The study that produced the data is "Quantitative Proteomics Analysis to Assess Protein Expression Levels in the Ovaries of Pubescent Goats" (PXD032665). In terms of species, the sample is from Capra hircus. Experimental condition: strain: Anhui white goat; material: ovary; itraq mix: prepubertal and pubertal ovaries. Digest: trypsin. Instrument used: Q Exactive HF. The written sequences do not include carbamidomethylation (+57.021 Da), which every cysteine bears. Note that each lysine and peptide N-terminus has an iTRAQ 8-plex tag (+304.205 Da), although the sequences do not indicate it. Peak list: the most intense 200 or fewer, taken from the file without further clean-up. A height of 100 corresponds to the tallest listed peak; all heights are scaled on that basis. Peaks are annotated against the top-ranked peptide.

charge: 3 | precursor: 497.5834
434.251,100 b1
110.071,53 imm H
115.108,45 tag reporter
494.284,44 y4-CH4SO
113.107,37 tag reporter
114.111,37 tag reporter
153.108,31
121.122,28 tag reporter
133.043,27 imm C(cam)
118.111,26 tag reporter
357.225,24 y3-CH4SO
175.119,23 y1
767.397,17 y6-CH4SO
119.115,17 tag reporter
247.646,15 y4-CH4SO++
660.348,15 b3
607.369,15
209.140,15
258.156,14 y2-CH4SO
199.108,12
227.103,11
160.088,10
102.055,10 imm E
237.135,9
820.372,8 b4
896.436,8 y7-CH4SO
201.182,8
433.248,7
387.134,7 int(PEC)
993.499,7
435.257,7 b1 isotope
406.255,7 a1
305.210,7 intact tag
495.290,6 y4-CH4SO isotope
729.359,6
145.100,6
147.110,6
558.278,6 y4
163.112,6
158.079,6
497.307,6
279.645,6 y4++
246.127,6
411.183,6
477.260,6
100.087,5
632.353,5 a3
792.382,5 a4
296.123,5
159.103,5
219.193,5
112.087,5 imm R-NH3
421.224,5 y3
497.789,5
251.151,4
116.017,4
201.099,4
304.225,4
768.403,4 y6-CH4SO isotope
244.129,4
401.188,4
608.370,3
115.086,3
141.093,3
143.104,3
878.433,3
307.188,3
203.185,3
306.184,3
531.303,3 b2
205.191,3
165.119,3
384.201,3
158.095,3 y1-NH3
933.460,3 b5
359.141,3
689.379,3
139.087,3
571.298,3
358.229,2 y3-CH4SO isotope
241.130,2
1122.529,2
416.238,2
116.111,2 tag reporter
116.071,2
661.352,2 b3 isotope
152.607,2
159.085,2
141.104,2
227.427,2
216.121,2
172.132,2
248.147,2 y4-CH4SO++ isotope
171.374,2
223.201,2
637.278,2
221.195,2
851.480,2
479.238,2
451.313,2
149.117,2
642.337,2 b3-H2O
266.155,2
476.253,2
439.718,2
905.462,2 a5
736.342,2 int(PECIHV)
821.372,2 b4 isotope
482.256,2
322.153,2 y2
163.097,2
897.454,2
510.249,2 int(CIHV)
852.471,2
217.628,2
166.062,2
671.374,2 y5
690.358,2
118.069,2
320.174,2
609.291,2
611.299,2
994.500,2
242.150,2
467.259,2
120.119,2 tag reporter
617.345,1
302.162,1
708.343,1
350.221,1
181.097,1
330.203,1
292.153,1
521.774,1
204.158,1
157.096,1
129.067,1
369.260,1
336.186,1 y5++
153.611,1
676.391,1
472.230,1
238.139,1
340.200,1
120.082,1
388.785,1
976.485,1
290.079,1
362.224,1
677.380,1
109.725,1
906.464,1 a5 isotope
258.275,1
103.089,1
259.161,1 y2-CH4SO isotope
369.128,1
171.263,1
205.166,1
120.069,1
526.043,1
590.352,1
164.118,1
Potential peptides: {"EPECIHVM(+15.99)R": "near certain"}
Modifications: oxidation on M8
Molecular formula: C55[13C]7H103N18[15N]O19S2
Monoisotopic mass: 1489.7324 Da
Cleavages seen: 8 of 8
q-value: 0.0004
Residues whose order the peaks leave open: none